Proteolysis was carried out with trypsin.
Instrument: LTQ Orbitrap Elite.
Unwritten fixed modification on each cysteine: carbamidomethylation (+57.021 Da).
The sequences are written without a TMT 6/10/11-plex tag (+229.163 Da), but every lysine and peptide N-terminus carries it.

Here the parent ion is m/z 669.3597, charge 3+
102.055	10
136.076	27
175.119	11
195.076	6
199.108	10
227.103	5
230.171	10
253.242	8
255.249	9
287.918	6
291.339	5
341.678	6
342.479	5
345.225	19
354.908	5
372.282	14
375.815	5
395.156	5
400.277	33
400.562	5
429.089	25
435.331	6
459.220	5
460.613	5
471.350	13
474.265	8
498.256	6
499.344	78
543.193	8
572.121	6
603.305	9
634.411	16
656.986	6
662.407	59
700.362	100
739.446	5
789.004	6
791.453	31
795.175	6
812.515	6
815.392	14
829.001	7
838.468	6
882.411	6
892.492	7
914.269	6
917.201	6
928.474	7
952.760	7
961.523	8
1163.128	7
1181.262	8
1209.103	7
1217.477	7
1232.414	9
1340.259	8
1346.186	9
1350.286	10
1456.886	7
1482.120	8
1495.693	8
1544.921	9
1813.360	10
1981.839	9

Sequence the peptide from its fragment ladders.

Precursor m/z 669.3597, charge 3+, neutral mass 2005.057 Da.

The y ions, taken from the C-terminus, build up from water plus a proton (19.018):
y1 175.119: +156.101 = R
y3 345.225: +170.106 = a gap (could be A + V, or G + L/I, in either order)
y4 474.265: +129.040 = E
y5 603.305: +129.040 = E
y6 700.362: +97.057 = P
y7 815.392: +115.030 = D
y8 928.474: +113.082 = L/I
Beyond the last y ion, up to the whole peptide (MH+): 1077.59 = residues left unassigned

For the b series, read from the N-terminus and start from a proton (1.007):
b2 400.277: +399.270 = a gap (could be A + V, or G + L/I, after taking off the terminal +229.16, in either order)
b3 499.344: +99.067 = V
b4 662.407: +163.063 = Y
b5 791.453: +129.046 = E
b6 892.492: +101.039 = T

From b 892.492, y 928.474 and the neutral mass: 186.11 = a gap (could be S + V, in either order)

Result: (399.270 Da)VYET(186.11 Da)LDPEE(170.106 Da)R, incomplete where a mass is shown. L = Leu or Ile.

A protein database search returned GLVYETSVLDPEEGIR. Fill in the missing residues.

- (+229.16)-GL: calculated 399.268, observed 399.270
- SV: calculated 186.100, observed 186.11
- GI: calculated 170.106, observed 170.106
Whole peptide: calculated 2005.057 Da, measured 2005.057.

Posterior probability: 99%
Assigned peaks: 700.362 = y(6); 499.344 = b(3); 662.407 = b(4); 400.277 = b(2); 791.453 = b(5); 136.076 = immonium Y; 345.225 = y(3); 634.411 = a(4); 815.392 = y(7); 372.282 = a(2); 471.350 = a(3); 175.119 = y(1); 230.171 = intact tag; 102.055 = immonium E; 199.108 = int(PE-28); 603.305 = y(5); 961.523 = b(7)-18; 474.265 = y(4); 892.492 = b(6); 928.474 = y(8); 341.678 = y(6)-18^2+; 227.103 = int(PE)